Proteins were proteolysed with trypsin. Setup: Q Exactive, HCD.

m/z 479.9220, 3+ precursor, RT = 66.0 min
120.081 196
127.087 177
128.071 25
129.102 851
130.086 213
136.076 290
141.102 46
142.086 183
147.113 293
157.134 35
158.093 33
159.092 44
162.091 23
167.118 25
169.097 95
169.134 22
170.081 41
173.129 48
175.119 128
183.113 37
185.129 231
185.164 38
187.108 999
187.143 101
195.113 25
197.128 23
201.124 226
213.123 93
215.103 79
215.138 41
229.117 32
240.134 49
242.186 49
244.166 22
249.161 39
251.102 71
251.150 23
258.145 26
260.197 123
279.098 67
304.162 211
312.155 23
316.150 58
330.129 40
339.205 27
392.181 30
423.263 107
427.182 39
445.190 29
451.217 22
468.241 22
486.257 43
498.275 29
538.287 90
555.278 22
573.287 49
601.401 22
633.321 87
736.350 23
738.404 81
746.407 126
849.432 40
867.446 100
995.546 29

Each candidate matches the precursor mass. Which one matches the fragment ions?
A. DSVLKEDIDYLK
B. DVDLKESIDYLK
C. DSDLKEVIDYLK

The answer is B. Matching b and y ions: 4 for A, 10 for B and 4 for C.

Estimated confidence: 99%
Identified fragments: 129.10: y1-H2O | 130.09: y1-NH3 | 136.08: imm(Y) | 147.11: y1 | 187.11: a2 | 215.10: b2 | 242.19: y2-H2O | 260.20: y2 | 316.15: SID internal | 330.13: b3 | 392.18: IDY internal | 423.26: y3 | 445.19: ESID internal | 486.26: DLKE internal | 498.28: y8²⁺ | 538.29: y4 | 738.40: y6 | 849.43: y7-H2O | 867.45: y7 | 995.55: y8